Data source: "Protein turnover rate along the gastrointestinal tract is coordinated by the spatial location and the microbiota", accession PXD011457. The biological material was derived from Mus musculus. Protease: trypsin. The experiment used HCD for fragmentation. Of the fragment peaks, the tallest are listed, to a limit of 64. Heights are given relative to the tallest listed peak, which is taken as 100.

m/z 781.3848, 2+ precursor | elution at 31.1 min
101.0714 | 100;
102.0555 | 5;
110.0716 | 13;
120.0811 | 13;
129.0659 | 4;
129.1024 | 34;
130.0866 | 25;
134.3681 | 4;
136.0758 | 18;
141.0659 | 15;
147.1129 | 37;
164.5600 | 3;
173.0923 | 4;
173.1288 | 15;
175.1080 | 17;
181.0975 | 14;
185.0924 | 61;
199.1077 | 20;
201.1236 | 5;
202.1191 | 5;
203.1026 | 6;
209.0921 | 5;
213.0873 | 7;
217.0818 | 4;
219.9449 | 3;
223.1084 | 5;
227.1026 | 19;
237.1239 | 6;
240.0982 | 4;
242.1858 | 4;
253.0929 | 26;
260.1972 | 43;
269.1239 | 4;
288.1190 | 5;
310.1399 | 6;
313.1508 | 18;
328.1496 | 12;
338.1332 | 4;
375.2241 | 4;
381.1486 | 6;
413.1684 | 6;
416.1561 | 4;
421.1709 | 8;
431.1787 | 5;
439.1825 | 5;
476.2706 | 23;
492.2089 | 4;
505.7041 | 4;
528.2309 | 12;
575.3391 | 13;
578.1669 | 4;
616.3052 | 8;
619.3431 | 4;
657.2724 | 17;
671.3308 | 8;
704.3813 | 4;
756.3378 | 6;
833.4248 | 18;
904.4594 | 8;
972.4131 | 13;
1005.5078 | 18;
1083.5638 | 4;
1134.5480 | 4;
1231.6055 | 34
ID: TTQPETAEEVTDLK
Match probability: 99%
Competing matches: none in contention
Monoisotopic mass: 1560.7519 Da; Precursor error: +2.0 ppm; Matched intensity: 74%; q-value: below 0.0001; Observed mass: 1560.755 Da; Order not fixed by the main ion series: none
Peak annotations: 101.0714 [imm Q] | 102.0555 [imm E] | 129.1024 [y1-H2O] | 130.0866 [y1-NH3] | 147.1129 [y1] | 173.0923 [internal-TA] | 173.1288 [internal-VT-CO] | 175.1080 [a2] | 185.0924 [b2-H2O] | 199.1077 [internal-PE-CO] | 201.1236 [internal-VT] | 203.1026 [b2] | 209.0921 [internal-PE-H2O] | 217.0818 [internal-TD] | 227.1026 [internal-PE] | 242.1858 [y2-H2O] | 260.1972 [y2] | 310.1399 [internal-PET-H2O] | 313.1508 [b3-H2O] | 328.1496 [internal-PET] | 375.2241 [y3] | 431.1787 [internal-ETAE] | 476.2706 [y4] | 528.2309 [internal-PETAE] | 575.3391 [y5] | 616.3052 [y11++] | 657.2724 [internal-PETAEE] | 671.3308 [y12-H2O++] | 704.3813 [y6] | 833.4248 [y7] | 904.4594 [y8] | 1005.5078 [y9] | 1134.5480 [y10] | 1231.6055 [y11]